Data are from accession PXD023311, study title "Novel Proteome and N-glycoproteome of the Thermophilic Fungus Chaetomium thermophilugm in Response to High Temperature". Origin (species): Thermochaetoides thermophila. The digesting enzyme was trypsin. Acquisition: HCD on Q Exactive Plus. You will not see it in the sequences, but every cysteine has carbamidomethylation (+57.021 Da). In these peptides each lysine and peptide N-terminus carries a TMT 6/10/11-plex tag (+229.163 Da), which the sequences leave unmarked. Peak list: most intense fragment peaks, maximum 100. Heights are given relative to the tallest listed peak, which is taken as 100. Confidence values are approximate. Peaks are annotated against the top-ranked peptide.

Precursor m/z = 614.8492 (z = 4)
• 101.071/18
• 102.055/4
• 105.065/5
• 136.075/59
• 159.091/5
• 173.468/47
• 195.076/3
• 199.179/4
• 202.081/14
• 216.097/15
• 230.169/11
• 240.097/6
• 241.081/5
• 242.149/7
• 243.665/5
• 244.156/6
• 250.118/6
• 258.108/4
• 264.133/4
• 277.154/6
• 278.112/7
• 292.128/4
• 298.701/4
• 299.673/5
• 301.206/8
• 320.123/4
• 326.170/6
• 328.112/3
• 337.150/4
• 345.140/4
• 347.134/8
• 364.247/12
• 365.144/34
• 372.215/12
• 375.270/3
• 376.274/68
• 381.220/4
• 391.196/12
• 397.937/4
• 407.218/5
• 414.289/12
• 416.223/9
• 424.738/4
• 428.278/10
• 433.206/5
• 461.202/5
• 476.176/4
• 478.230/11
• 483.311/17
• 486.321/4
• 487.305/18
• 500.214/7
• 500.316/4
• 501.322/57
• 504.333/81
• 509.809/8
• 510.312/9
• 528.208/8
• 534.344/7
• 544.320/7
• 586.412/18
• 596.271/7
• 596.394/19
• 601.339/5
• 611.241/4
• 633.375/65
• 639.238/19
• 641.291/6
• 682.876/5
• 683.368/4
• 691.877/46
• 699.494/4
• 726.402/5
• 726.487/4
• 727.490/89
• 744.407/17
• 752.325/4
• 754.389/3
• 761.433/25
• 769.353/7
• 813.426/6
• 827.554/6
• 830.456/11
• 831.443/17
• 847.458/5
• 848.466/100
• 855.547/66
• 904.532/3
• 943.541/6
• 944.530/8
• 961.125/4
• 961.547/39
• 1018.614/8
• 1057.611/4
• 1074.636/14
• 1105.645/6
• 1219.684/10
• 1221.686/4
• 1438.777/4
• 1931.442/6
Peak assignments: 848.47 y5, 727.49 b5, 504.33 y2, 376.27 y1, 855.55 b6, 633.38 y3, 136.08 immonium Y, 501.32 b3, 961.55 y6, 365.14 internal YSN, 761.43 y4, 596.39 b4-H2O, 101.07 immonium Q, 487.31 y2-NH3, 744.41 y4-NH3, 831.44 y5-NH3, 483.31 b3-H2O, 216.10 internal SQ, 202.08 internal SN, 1074.64 y7, 414.29 b2, 372.22 y4-H2O²⁺, 391.20 internal NYL, 478.23 internal SNYL, 830.46 y5-H2O, 230.17 cleaved tag, 1219.68 b9, 416.22 y5-NH3²⁺, 1018.61 b7, 301.21 b1, 944.53 y6-NH3, 528.21 internal YSNY, 347.13 internal YSN-H2O, 278.11 internal NY, 242.15 internal IQ, 827.55 a6, 277.15 internal YL, 250.12 internal NY-CO, 1105.65 b8, 240.10 internal QE-H2O, 244.16 y2-NH3²⁺, 943.54 y6-H2O, 424.74 y5²⁺, 102.06 immonium E, 486.32 y2-H2O, 699.49 a5, 345.14 internal SQE, 258.11 internal QE, 1057.61 y7-NH3, 264.13 internal QY-CO, 292.13 internal QY, 1438.78 y10, 381.22 y4²⁺
Proposed peptide: AISLIQYSNYLISQEQK
Chance of being right: 99%
Chemical formula: C106[13C]8H184N24[15N]2O33 | Theoretical neutral mass: 2455.3728 Da | Explained intensity: 75% | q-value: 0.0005 | Measured neutral mass: 2455.368 Da | Residues whose order the peaks leave open: none